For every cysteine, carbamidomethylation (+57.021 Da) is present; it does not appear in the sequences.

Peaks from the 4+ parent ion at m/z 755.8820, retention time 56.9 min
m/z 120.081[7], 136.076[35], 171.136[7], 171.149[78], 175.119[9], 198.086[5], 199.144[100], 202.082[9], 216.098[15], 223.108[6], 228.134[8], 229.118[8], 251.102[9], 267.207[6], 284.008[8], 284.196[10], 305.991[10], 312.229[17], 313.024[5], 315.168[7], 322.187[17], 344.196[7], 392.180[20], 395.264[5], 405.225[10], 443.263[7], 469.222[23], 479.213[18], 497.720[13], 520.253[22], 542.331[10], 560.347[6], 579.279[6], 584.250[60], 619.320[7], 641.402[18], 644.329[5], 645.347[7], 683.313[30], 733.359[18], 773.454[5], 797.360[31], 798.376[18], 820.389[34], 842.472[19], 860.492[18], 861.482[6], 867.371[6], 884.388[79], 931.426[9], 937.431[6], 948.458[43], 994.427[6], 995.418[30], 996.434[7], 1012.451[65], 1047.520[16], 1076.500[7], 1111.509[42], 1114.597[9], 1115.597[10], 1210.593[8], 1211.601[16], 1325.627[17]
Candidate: VVIFTVNSLGSSQSYLDVVQSNVDM(ox)FR
Probability: 0.99
Modifications: oxidation on M25
Formula: C133H210N34O44S
Calculated monoisotopic mass: 3019.4961 Da
Precursor mass error: +0.9 ppm
Intensity explained: 83%
Bond coverage: 16 of 26
Observed mass: 3019.499 Da
Stretches of unproven order: F4-T5, V6-N7, L9-L16
Matched peaks:
m/z 120.081[7] imm(F), 136.076[35] imm(Y), 171.136[7] unassigned, 171.149[78] a_2, 175.119[9] y_1, 198.086[5] int. SQ-H2O, 199.144[100] b_2, 202.082[9] int. NS, 216.098[15] int. SQ, 223.108[6] int. SY-CO, 228.134[8] int. VQ, 229.118[8] int. LD, 251.102[9] int. SY, 267.207[6] unassigned, 284.008[8] unassigned, 284.196[10] unassigned, 305.991[10] unassigned, 312.229[17] b_3, 313.024[5] unassigned, 315.168[7] int. TVN, 322.187[17] y_2, 344.196[7] unassigned, 392.180[20] int. YLD, 395.264[5] unassigned, 405.225[10] y_3-CH4SO, 443.263[7] unassigned, 469.222[23] y_3, 479.213[18] int. SYLD, 497.720[13] y_8-H2O 2+, 520.253[22] y_4-CH4SO, 542.331[10] b_5-H2O, 560.347[6] b_5, 579.279[6] unassigned, 584.250[60] y_4, 619.320[7] y_5-CH4SO, 641.402[18] b_6-H2O, 644.329[5] unassigned, 645.347[7] unassigned, 683.313[30] y_5, 733.359[18] y_6-CH4SO, 773.454[5] b_7, 797.360[31] y_6, 798.376[18] unassigned, 820.389[34] unassigned, 842.472[19] b_8-H2O, 860.492[18] b_8, 861.482[6] unassigned, 867.371[6] y_7-NH3, 884.388[79] y_7, 931.426[9] unassigned, 937.431[6] unassigned, 948.458[43] y_8-CH4SO, 994.427[6] y_8-H2O, 995.418[30] y_8-NH3, 996.434[7] unassigned, 1012.451[65] y_8, 1047.520[16] y_9-CH4SO, 1076.500[7] unassigned, 1111.509[42] y_9, 1114.597[9] unassigned, 1115.597[10] unassigned, 1210.593[8] y_10, 1211.601[16] unassigned, 1325.627[17] y_11

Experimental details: The biological material was derived from Homo sapiens. The digestion used trypsin. The technique used to fragment the peptides was HCD.